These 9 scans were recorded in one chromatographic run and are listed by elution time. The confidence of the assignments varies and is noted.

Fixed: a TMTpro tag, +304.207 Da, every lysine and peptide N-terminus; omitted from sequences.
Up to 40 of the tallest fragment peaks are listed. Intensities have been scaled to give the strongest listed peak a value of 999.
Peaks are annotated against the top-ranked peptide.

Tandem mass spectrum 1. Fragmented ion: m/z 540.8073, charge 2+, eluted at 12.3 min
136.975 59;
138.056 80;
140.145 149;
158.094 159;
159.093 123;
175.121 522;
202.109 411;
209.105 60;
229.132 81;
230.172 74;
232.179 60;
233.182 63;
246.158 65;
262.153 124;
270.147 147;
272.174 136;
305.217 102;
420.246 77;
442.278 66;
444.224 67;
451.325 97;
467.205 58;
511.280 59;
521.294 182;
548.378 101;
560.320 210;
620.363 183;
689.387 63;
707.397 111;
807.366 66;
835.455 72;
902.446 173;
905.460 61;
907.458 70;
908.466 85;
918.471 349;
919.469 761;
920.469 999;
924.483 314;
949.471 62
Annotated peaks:
y1	175.121
y2	246.158
y5	560.320
b2	521.294
b3	620.363
b4	707.397
b5	835.455
y1-NH3	158.094
y2-NH3	229.132
y4-NH3	444.224
b4-H2O	689.387
tag ion	305.217
Sequences that fit: {"SEVSQAR": 0.75, "other": 0.25}

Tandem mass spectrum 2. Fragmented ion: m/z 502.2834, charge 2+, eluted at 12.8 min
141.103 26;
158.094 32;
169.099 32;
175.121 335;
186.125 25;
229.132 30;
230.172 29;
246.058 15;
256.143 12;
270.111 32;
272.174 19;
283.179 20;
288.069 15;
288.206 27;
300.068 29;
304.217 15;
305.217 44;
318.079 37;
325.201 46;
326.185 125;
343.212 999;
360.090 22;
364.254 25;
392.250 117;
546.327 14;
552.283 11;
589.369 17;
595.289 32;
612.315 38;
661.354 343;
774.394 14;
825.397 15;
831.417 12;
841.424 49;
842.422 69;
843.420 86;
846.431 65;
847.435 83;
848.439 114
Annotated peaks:
y1	175.121
y3	343.212
y6	612.315
b1	392.250
b3	546.327
b4	661.354
y1-NH3	158.094
y2-NH3	229.132
y3-H2O	325.201
y3-NH3	326.185
y6-NH3	595.289
a1	364.254
PA-CO internal	141.103
PA internal	169.099
PGD internal	270.111
tag ion	305.217
Sequences that fit: {"SPGDPAR": 0.35, "other": 0.65}

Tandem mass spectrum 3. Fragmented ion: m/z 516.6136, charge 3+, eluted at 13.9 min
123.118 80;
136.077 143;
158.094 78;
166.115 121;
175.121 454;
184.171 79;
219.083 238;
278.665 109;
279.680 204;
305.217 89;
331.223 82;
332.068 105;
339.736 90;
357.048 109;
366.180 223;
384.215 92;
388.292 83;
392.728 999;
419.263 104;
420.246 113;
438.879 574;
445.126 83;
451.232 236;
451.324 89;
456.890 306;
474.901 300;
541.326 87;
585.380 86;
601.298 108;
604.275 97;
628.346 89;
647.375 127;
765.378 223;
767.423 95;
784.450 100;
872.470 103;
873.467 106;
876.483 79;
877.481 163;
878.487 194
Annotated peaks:
y1	175.121
y2	331.223
y2²⁺	166.115
y7²⁺	451.232
b3	647.375
y1-NH3	158.094
tag ion	305.217
Sequences that fit: {"VQDPQTEDRR": 0.60, "other": 0.40}

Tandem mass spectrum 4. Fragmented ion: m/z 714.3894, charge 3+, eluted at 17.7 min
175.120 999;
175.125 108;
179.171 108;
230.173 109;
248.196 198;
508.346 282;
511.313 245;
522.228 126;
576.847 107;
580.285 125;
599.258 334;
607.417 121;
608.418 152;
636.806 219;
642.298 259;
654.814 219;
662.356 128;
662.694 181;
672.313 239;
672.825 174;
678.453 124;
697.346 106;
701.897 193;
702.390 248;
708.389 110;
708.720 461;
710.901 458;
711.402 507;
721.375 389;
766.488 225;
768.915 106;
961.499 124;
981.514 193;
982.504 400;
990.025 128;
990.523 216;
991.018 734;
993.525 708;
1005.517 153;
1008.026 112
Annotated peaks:
y1	175.120
y5²⁺	511.313
y9²⁺	710.901
b4	721.375
b7	1005.517
y9-H2O²⁺	701.897
y9-NH3²⁺	702.390
precursor-H2O³⁺	708.389
precursor-NH3³⁺	708.720
y9²⁺ isotope	711.402
Sequences that fit: {"TAEDQGVDEKERR": 0.40, "other": 0.60}

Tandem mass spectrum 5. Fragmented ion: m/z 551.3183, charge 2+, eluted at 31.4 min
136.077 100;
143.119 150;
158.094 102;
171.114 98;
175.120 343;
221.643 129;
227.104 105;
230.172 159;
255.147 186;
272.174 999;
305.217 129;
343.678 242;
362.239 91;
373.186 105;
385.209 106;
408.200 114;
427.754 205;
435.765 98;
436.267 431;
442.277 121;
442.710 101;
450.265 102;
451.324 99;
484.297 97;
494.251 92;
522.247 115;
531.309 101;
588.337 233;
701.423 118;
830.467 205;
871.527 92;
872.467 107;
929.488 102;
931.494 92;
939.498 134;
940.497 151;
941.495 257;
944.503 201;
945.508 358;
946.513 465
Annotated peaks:
y1	175.120
y2	272.174
b1	362.239
b3	588.337
b4	701.423
b5	830.467
y1-NH3	158.094
y2-NH3	255.147
tag ion	305.217
Sequences that fit: {"GPEIEPR": 0.85, "other": 0.15}
Mods: only the fixed ones; Calculated mass: 1100.6151 Da; Backbone bonds with an ion: 5 of 6; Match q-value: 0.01

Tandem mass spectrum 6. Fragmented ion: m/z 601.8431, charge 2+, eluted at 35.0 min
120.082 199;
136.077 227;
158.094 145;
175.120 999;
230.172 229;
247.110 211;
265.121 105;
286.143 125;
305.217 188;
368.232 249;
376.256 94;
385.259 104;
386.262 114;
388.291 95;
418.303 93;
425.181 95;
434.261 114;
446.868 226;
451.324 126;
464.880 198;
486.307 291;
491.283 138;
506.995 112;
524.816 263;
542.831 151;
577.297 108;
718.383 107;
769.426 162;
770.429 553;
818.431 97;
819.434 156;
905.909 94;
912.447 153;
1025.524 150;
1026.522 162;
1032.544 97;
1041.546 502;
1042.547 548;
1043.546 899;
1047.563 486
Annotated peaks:
y1	175.120
y3	385.259
y4	486.307
y7	769.426
b1	434.261
b2	491.283
b5	818.431
y1-NH3	158.094
y3-NH3	368.232
tag ion	305.217
Sequences that fit: {"EGPETPLR": 0.85, "other": 0.15}
Mods: only the fixed ones; Calculated mass: 1201.6627 Da; Backbone bonds with an ion: 5 of 7; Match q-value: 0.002

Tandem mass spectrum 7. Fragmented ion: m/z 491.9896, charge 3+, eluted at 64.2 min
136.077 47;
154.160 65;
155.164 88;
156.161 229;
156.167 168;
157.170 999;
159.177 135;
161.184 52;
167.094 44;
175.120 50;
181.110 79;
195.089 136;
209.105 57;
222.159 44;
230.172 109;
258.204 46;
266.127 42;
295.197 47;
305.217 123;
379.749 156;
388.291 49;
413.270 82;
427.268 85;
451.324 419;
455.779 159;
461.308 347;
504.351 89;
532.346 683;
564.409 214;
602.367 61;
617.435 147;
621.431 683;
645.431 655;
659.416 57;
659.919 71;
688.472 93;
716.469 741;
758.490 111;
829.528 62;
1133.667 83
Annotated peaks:
y1	451.324
y2	564.409
y4	829.528
b1	461.308
b2	532.346
b3	645.431
b5²⁺	455.779
a2	504.351
a3	617.435
Sequences that fit: {"RALHQLK": 0.30, "other": 0.70}

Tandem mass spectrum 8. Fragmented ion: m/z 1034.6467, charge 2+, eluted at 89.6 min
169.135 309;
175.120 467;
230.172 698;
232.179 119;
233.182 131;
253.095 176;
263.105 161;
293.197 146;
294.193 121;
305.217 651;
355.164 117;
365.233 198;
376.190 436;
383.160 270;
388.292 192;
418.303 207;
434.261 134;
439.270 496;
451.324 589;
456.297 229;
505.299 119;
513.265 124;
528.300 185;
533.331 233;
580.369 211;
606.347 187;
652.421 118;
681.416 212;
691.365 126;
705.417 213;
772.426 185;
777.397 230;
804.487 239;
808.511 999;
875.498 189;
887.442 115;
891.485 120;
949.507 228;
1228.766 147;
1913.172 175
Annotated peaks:
y1	451.324
b6	1228.766
tag ion	305.217
Sequences that fit: {"SKGIAYIEFK": 0.45, "EEKILLLFELGR": 0.05, "other": 0.50}

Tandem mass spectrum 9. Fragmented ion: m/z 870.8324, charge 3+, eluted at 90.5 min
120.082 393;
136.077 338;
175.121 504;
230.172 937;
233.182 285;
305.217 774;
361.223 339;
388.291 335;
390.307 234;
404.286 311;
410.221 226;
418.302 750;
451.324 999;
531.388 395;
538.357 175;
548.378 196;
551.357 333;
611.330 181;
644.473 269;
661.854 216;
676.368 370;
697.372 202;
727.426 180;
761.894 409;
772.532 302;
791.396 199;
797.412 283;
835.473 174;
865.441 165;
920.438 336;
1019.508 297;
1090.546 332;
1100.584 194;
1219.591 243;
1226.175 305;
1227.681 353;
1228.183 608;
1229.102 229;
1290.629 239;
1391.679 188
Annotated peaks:
y1	451.324
y7	1100.584
b1	418.302
b2	531.388
b3	644.473
b4	772.532
y11-H2O²⁺	797.412
a1	390.307
imm Y	136.077
tag ion	305.217
Sequences that fit: {"LLLQINPEREPGNMSYK": 0.80, "other": 0.20}

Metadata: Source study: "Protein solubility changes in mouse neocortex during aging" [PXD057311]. Species: Mus musculus. Conditions of this sample: run type: fraction series; material: neocortex; fraction: basic pH fraction 30. Protease used: trypsin. Tandem mass spectra were obtained on Orbitrap Exploris 480 by means of HCD fragmentation.